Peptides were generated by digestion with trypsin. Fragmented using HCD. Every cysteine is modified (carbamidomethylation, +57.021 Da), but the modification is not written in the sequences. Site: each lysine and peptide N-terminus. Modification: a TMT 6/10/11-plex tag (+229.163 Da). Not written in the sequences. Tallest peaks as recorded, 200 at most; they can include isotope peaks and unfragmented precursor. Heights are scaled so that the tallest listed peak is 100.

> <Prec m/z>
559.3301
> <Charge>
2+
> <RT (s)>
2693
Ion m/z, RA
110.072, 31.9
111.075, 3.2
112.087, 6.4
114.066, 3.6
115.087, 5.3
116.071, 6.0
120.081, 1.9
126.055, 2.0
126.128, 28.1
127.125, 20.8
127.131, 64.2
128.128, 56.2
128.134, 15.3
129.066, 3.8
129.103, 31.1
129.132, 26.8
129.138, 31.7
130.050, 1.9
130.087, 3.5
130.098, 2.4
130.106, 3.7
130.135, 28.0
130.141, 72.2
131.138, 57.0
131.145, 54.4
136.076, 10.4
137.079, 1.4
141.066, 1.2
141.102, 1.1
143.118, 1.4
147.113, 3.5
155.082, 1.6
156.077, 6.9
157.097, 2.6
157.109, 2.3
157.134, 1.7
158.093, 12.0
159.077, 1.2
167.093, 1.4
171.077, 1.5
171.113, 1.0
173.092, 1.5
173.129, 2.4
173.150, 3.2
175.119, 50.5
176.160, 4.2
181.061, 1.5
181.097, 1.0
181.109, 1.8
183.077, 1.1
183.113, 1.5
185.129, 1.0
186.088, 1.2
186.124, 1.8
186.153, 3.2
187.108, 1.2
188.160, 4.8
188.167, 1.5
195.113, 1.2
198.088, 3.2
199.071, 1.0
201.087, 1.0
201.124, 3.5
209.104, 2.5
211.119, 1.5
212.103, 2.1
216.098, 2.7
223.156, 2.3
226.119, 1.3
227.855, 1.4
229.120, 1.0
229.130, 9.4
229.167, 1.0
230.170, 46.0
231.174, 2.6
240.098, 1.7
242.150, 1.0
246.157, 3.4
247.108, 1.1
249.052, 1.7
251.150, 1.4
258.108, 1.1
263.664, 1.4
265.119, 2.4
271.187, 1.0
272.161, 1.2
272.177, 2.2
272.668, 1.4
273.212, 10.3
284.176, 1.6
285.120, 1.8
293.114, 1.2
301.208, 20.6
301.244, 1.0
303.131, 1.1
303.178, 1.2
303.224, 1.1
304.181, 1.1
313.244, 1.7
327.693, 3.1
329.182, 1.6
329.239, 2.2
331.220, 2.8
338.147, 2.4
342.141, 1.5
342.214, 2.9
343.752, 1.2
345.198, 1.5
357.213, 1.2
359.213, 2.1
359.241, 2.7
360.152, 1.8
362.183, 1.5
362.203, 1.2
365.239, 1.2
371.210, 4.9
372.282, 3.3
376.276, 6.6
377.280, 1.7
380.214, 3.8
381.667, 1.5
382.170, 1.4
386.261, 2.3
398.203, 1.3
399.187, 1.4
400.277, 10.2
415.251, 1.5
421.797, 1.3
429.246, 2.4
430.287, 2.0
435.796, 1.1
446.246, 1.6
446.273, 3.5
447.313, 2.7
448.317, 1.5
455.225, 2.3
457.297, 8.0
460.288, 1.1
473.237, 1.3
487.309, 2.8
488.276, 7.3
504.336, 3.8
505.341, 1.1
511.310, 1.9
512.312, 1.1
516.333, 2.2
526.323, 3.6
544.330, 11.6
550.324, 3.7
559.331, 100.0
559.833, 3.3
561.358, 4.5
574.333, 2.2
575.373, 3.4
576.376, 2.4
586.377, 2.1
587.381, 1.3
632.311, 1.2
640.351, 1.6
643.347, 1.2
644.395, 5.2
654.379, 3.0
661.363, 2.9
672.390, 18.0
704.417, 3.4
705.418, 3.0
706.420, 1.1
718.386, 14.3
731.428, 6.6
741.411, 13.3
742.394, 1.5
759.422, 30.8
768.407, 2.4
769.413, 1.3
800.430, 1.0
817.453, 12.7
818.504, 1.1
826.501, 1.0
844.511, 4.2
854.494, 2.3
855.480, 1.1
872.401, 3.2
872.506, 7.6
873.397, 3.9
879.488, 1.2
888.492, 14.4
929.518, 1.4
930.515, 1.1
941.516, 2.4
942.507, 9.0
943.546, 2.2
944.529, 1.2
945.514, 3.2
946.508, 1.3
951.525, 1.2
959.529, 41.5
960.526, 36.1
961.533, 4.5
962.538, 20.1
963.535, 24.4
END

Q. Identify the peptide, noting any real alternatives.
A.
1. AVGSQSLAR 99%

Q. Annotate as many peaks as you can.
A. {"112.087": "immonium R-NH3", "126.128": "reporter", "127.125": "reporter", "127.131": "reporter", "128.128": "reporter", "128.134": "reporter", "129.103": "int. VG-CO", "129.132": "reporter", "129.138": "reporter", "130.135": "reporter", "130.141": "reporter", "131.138": "reporter", "131.145": "reporter", "157.097": "int. VG", "157.109": "y1-H2O", "157.134": "int. LA-CO", "158.093": "y1-NH3", "173.129": "int. SL-CO", "175.119": "y1", "183.113": "int. SL-H2O", "185.129": "int. LA", "198.088": "int. SQ-H2O", "201.124": "int. SL", "216.098": "int. SQ", "229.130": "y2-NH3", "230.170": "tag ion", "231.174": "tag ion iso1", "246.157": "y2", "272.161": "int. SLA", "273.212": "a1", "285.120": "int. SQS-H2O", "301.208": "b1", "303.131": "int. SQS", "329.182": "int. QSL", "342.214": "y3-NH3", "359.241": "y3", "360.152": "int. GSQS", "372.282": "a2", "400.277": "b2", "429.246": "y4-NH3", "446.273": "y4", "457.297": "b3", "516.333": "a4", "526.323": "b4-H2O", "544.330": "b4", "550.324": "precursor-H2O^2", "559.331": "precursor^2", "559.833": "precursor^2 iso1", "574.333": "y5", "643.347": "y6-H2O", "644.395": "a5", "654.379": "b5-H2O", "661.363": "y6", "672.390": "b5", "718.386": "y7", "731.428": "a6", "741.411": "b6-H2O", "742.394": "b6-NH3", "759.422": "b6", "800.430": "y8-NH3", "817.453": "y8", "844.511": "a7", "854.494": "b7-H2O", "855.480": "b7-NH3", "872.506": "b7", "943.546": "b8"}

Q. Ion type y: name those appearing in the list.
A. y1, y2, y3, y4, y5, y6, y7 and y8.

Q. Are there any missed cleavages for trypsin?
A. Zero.

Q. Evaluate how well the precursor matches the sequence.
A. The expected m/z is 559.3300, making the error +0.2 ppm.

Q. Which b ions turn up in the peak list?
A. b1, b2, b3, b4, b5, b6, b7 and b8.